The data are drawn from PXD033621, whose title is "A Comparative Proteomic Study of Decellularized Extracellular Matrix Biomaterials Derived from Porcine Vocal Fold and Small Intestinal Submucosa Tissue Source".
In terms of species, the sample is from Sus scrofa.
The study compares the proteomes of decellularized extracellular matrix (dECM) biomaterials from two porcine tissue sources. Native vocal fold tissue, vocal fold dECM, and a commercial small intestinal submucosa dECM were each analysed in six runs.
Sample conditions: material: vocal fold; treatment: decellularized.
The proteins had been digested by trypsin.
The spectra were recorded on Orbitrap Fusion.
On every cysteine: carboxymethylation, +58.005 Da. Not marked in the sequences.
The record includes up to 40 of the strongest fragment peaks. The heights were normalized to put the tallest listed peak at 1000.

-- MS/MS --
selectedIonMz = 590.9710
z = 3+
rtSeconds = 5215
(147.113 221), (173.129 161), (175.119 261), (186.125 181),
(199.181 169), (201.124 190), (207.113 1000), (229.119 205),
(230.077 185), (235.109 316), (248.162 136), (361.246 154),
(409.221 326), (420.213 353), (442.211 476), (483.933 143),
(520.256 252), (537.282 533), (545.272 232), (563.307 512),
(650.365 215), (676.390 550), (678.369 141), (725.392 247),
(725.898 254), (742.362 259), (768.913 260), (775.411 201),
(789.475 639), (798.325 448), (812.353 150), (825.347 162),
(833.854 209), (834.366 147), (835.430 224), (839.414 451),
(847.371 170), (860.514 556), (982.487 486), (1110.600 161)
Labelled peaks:
y1+ 147.113
a2+ 207.113
b2+ 235.109
y7-H2O++ 409.221
y12+++ 483.933
y12++ 725.392
y12++ isotope 725.898
y13++ 768.913
y7+ 835.430
y8+ 982.487
y9+ 1110.600
Top hit: SFSPLEKFGQNFLEK 0.90
Molecular formula: C83H123N19O24
Calculated monoisotopic mass: 1769.8988 Da
Share of listed intensity explained: 30%
Bond coverage: 6 of 14
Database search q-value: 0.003
From protein: Sarcalumenin (SRL, F1RK48)
Taxon: Sus scrofa